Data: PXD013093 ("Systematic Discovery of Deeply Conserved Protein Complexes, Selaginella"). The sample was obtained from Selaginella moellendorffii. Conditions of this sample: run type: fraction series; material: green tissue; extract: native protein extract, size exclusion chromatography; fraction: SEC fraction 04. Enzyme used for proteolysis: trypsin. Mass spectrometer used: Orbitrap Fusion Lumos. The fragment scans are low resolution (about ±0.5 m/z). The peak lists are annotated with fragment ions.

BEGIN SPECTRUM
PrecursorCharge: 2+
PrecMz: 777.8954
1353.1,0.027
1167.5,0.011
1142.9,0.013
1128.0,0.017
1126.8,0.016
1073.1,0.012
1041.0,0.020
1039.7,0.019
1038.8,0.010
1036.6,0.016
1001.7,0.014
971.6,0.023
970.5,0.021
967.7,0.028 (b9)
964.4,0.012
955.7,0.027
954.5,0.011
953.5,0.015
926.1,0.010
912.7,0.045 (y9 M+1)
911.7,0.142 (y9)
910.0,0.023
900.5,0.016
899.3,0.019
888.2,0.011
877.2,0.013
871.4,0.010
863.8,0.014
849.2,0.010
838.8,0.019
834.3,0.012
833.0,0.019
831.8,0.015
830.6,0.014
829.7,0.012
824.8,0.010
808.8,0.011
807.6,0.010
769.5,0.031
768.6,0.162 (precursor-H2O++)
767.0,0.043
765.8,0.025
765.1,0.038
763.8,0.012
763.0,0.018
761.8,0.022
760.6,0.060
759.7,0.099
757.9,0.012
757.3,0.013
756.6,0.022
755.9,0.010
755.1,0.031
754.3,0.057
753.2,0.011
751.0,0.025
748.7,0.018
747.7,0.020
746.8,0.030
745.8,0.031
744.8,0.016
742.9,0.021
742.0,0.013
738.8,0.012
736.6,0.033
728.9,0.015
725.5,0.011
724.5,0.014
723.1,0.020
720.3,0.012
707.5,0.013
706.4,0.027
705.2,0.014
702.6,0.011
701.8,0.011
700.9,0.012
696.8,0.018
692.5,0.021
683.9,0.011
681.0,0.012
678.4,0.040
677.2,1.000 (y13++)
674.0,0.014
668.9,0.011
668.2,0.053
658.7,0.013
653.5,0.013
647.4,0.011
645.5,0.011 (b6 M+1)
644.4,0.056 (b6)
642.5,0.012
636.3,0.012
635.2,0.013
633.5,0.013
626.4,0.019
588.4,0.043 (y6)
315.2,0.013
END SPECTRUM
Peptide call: AMPESQPLITGDPAK [confident, 99%]
Calculated mass: 1553.7759 Da
Error: +0.2 ppm
Share of listed intensity explained: 46%
Bonds covered: 3 of 14
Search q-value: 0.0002
From protein: Uncharacterized protein (SELMODRAFT_443333, D8S0I6)
Organism: Selaginella moellendorffii
Observed mass: 1553.776 Da